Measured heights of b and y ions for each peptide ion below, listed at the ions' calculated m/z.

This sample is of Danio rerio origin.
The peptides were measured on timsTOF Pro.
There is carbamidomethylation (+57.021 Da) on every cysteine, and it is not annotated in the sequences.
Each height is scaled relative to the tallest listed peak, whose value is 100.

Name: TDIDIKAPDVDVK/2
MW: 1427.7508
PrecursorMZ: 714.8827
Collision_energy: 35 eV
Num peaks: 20
217.082 23 b2
246.181 23 y2
330.166 21 b3
361.208 25 y3
445.193 100 b4
460.277 24 y4
558.277 36 b5
575.304 18 y5
672.356 40 y6
686.372 11 b6
743.393 71 y7
757.409 24 b7
854.462 19 b8
871.488 33 y8
969.489 5 b9
984.572 27 y9
1068.557 20 b10
1099.599 5 y10
1183.584 23 b11
1282.652 15 b12

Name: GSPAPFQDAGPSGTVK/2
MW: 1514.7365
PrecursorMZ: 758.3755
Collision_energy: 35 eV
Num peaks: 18
313.151 38 b4
347.229 38 y3
404.250 57 y4
410.203 83 b5
557.272 31 b6
588.335 76 y6
645.357 21 y7
685.330 55 b7
716.394 66 y8
800.357 57 b8
831.421 36 y9
871.394 100 b9
928.416 79 b10
959.479 69 y10
1106.548 34 y11
1203.600 67 y12
1270.570 34 b14
1274.638 17 y13

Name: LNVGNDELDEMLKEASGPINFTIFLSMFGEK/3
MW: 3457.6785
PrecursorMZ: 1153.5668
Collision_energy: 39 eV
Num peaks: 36
228.134 44 b2
276.155 22 y2
327.203 67 b3
333.177 49 y3
384.224 42 b4
480.245 57 y4
498.267 10 b5
611.286 40 y5
613.294 20 b6
698.318 100 y6
742.337 47 b7
773.902 26 y13++
811.402 55 y7
822.429 46 y14++
836.398 76 b15++
850.939 56 y15++
879.914 10 b16++
894.455 10 y16++
908.425 25 b17++
929.974 32 y17++
958.470 11 y8
970.448 46 b9
1013.494 47 b19++
1058.543 13 y19++
1070.515 44 b20++
1071.554 22 y9
1144.049 11 b21++
1172.602 11 y10
1180.605 45 y21++
1194.573 23 b22++
1251.115 53 b23++
1302.640 24 y23++
1324.649 75 b24++
1424.707 23 b26++
1481.217 36 y26++
1566.749 12 y28++

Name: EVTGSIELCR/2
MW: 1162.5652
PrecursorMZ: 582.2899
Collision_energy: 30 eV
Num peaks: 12
229.118 65 b2
330.166 53 b3
387.187 88 b4
448.234 32 y3
474.219 47 b5
577.276 100 y4
587.304 39 b6
690.360 74 y5
716.346 19 b7
777.392 42 y6
834.414 23 y7
935.461 49 y8

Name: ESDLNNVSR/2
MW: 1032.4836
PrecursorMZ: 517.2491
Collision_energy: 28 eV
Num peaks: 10
262.151 61 y2
332.109 36 b3
361.219 36 y3
445.193 34 b4
475.262 81 y4
559.236 56 b5
589.305 100 y5
702.389 80 y6
817.416 74 y7
904.448 19 y8

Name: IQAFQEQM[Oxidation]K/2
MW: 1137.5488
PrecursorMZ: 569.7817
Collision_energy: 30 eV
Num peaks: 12
242.150 49 b2
294.148 11 y2
313.187 56 b3
422.207 45 y3
460.255 43 b4
551.249 61 y4
588.314 60 b5
679.308 62 y5
826.376 100 y6
845.415 10 b7
897.413 57 y7
1025.472 22 y8

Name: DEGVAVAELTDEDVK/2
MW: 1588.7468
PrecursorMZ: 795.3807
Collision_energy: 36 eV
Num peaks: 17
245.077 63 b2
246.181 19 y2
302.098 80 b3
361.208 29 y3
401.167 80 b4
472.204 100 b5
490.251 25 y4
571.272 45 b6
605.278 41 y5
642.309 38 b7
706.325 42 y6
771.352 20 b8
819.409 62 y7
948.452 8 y8
1019.489 32 y9
1118.558 19 y10
1189.595 27 y11

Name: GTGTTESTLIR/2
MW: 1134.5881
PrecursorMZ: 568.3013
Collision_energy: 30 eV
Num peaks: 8
317.146 39 b4
401.287 45 y3
502.335 52 y4
589.367 100 y5
718.409 61 y6
819.457 55 y7
920.505 58 y8
977.526 28 y9

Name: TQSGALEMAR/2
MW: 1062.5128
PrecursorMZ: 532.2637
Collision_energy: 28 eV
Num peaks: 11
230.114 32 b2
246.156 28 y2
317.146 5 b3
374.167 12 b4
377.197 35 y3
445.204 22 b5
506.239 33 y4
619.323 100 y5
690.360 10 y6
747.382 47 y7
834.414 41 y8

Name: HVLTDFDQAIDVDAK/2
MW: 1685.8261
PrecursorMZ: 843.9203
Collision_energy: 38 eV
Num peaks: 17
333.177 15 y3
432.245 23 y4
451.266 15 b4
547.272 15 y5
566.293 16 b5
660.356 79 y6
713.362 40 b6
731.393 34 y7
828.389 19 b7
859.452 87 y8
956.447 92 b8
974.479 100 y9
1121.547 19 y10
1140.568 18 b10
1236.574 73 y11
1255.595 55 b11
1337.622 37 y12

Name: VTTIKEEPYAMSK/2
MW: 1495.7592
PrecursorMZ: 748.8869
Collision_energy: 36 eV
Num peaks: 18
234.145 83 y2
302.171 100 b3
365.185 47 y3
415.255 24 b4
436.222 74 y4
543.350 65 b5
599.286 45 y5
672.393 62 b6
696.339 92 y6
801.435 63 b7
825.381 33 y7
898.488 24 b8
954.424 53 y8
1061.551 34 b9
1082.519 39 y9
1132.589 56 b10
1195.603 78 y10
1296.650 19 y11

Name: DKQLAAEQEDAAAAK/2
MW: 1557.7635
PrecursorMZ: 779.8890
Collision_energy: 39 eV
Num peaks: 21
218.150 14 y2
244.129 31 b2
289.187 27 y3
360.224 29 y4
372.188 100 b3
431.261 41 y5
485.272 46 b4
546.288 28 y6
556.309 52 b5
627.346 38 b6
675.331 22 y7
756.389 6 b7
803.389 27 y8
884.447 20 b8
932.432 28 y9
1003.469 24 y10
1074.506 27 y11
1128.517 11 b10
1187.590 19 y12
1199.554 16 b11
1315.649 17 y13

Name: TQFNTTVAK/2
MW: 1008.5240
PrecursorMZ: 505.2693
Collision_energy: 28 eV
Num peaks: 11
218.150 17 y2
230.114 28 b2
317.218 35 y3
377.182 45 b3
418.266 38 y4
491.225 25 b4
519.314 66 y5
592.273 26 b5
633.357 62 y6
780.425 100 y7
908.484 34 y8

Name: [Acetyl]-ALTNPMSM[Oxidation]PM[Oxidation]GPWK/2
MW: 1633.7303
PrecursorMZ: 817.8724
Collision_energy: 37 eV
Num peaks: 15
328.187 42 b3
333.192 37 y2
430.245 45 y3
442.230 46 b4
487.266 44 y4
539.282 19 b5
634.302 11 y5
670.323 10 b6
731.354 100 y6
757.355 9 b7
878.390 22 y7
965.422 19 y8
1096.462 20 y9
1193.515 34 y10
1307.558 9 y11